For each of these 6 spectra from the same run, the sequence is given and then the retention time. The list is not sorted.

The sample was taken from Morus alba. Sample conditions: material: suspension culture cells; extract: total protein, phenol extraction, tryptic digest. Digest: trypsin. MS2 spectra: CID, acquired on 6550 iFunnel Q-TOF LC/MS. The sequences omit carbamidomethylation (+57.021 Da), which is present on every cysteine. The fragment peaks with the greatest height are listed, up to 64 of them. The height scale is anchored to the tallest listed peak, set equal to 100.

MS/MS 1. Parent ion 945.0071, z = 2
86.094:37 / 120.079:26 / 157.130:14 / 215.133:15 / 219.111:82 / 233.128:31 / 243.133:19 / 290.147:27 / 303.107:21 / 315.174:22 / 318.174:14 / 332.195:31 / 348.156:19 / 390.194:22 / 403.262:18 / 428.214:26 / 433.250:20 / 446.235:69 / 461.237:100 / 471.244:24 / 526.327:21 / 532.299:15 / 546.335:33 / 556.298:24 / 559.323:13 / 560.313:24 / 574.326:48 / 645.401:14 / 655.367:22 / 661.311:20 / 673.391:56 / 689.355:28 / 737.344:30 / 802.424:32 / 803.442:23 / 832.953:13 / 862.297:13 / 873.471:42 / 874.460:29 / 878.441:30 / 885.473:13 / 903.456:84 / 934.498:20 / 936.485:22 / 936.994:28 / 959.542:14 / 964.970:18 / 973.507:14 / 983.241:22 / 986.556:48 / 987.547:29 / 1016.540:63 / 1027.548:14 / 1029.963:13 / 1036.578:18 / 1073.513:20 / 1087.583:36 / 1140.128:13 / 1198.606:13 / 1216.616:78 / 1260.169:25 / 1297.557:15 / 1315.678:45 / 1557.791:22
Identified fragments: y2 290.147 | y4 446.235 | y5 559.323 | y8 903.456 | y9 1016.540 | y11 1216.616 | y12 1315.678 | y14 1557.791 | b2 219.111 | b3 332.195 | b4 461.237 | b5 574.326 | b6 673.391 | b7 802.424 | b8 873.471 | b9 986.556 | b10 1087.583 | y11-H2O 1198.606 | a6 645.401 | parent-NH3++ 936.485 | internal LE 243.133 | internal EIVE 471.244 | Imm-L/I 86.094 | Imm-F 120.079 | parent-NH3++ M+1 936.994
Candidates:
* FALEIVEAITNEIGVDR	0.99
Elution time: 121.4 minutes

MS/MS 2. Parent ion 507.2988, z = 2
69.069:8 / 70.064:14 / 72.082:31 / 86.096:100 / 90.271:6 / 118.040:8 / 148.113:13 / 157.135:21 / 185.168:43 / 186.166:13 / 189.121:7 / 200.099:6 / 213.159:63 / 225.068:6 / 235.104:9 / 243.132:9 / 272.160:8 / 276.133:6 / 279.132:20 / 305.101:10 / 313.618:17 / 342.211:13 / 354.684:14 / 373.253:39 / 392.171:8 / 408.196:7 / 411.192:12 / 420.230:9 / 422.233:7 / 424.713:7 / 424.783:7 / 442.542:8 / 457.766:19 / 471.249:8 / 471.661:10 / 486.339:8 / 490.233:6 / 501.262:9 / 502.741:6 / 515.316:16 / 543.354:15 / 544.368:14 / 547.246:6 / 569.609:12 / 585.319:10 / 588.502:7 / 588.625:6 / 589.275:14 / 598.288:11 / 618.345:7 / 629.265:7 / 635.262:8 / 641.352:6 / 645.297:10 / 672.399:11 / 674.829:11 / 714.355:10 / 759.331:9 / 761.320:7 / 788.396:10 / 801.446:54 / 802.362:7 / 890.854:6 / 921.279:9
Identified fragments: y3 373.253 | y4 486.339 | y5 543.354 | y6 672.399 | y7 801.446 | y8++ 457.766 | b2 213.159 | b4 471.249 | b6 641.352 | a2 185.168 | internal LE 243.132 | Imm-V 72.082 | Imm-L/I 86.096
Candidates:
* VLEEGIVVR	0.90
Elution time: 46.1 minutes

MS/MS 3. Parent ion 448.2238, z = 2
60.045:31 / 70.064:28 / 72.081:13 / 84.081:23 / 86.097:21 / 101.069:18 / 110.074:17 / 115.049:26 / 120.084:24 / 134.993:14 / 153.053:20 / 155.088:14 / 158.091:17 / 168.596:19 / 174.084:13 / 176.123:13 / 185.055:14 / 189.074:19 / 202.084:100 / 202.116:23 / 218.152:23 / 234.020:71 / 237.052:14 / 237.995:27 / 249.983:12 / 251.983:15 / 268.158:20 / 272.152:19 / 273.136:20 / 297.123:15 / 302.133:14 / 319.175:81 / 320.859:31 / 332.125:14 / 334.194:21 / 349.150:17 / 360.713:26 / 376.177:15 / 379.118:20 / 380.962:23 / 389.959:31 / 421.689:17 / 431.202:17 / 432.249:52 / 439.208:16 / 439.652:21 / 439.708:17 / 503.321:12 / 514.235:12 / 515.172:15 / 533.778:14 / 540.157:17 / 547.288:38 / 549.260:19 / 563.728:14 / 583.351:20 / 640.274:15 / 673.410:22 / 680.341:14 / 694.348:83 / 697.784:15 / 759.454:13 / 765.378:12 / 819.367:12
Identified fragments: y3 319.175 | y4 432.249 | y5 547.288 | y6 694.348 | b2 202.084 | b3 349.150 | y1-NH3 158.091 | b2-NH3 185.055 | b3-NH3 332.125 | a1 60.045 | a2 174.084 | parent-H2O++ 439.208 | parent-NH3++ 439.708 | Imm-L/I 86.097 | Imm-F 120.084
Candidates:
* SNFDLGSR	0.90
Elution time: 28.6 minutes

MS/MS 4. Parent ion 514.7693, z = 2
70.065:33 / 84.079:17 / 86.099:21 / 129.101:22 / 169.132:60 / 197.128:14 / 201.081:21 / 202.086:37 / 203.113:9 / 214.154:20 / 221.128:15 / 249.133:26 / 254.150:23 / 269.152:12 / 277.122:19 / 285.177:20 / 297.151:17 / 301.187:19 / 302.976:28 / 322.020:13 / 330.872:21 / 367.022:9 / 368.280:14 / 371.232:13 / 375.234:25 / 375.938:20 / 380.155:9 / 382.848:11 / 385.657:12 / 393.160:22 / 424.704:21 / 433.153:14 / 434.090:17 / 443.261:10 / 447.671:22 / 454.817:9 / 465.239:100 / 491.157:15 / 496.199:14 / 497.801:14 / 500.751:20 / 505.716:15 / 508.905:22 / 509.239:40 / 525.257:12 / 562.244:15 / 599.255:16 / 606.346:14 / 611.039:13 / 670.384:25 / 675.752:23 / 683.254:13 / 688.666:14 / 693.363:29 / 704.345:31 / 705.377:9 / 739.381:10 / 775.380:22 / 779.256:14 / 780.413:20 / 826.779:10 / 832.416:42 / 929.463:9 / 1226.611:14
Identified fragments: y3 375.234 | y6 704.345 | y7 775.380 | y8 832.416 | y9 929.463 | y9++ 465.239 | b2 197.128 | b3 254.150 | b6 525.257 | a2 169.132 | Imm-P 70.065 | Imm-L/I 86.099
Candidates:
* VPGAAEESIR	0.90
Elution time: 24.9 minutes

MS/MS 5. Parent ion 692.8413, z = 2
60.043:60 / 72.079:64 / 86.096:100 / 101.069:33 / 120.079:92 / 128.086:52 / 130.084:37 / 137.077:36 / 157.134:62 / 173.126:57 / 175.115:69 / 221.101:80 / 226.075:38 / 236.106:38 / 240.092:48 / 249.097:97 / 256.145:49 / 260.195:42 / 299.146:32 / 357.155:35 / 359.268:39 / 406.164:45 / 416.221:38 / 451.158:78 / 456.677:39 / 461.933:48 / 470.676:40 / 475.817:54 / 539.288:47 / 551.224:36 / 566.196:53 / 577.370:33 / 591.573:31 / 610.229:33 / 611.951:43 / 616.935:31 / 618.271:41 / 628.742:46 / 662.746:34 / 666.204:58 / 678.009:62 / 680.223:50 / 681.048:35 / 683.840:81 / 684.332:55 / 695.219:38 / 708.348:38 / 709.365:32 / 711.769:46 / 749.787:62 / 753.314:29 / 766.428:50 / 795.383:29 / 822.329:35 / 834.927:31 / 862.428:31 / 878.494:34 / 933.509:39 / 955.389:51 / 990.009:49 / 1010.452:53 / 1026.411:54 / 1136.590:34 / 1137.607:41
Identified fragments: y2 260.195 | y3 359.268 | y5 577.370 | y10 1136.590 | b2 249.097 | b4 451.158 | b6 695.219 | b8 955.389 | b9 1026.411 | y1-NH3 130.084 | a2 221.101 | parent-H2O++ 683.840 | parent-NH3++ 684.332 | Imm-S 60.043 | Imm-V 72.079 | Imm-L/I 86.096 | Imm-F 120.079
Candidates:
* [-17.0265]-QHSDDEIFAVLK	0.99
Elution time: 75.3 minutes

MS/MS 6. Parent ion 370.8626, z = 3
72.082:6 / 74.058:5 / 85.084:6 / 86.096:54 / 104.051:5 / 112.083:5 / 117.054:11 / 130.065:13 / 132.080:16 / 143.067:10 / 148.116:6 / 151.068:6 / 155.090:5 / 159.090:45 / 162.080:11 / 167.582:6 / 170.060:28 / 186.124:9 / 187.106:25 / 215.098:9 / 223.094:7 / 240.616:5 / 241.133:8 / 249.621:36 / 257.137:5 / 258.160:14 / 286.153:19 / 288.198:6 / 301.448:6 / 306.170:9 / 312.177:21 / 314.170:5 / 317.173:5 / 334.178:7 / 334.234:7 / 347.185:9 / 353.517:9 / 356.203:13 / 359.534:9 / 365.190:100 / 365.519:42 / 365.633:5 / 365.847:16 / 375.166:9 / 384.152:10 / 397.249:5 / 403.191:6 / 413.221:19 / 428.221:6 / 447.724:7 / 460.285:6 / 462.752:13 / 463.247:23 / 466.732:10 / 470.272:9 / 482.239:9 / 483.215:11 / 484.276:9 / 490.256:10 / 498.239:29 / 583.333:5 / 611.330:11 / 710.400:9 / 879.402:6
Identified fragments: y2 312.177 | y4 498.239 | y4++ 249.621 | y5 611.330 | y5++ 306.170 | y6 710.400 | y7++ 413.221 | y8++ 462.752 | b2 286.153 | y4-H2O++ 240.616 | y6-NH3++ 347.185 | b4-H2O 482.239 | a2 258.160 | parent-NH3+++ 365.190 | Imm-V 72.082 | Imm-L/I 86.096 | Imm-W 159.090
Candidates:
* WVDVLADHR	0.99
Elution time: 49.1 minutes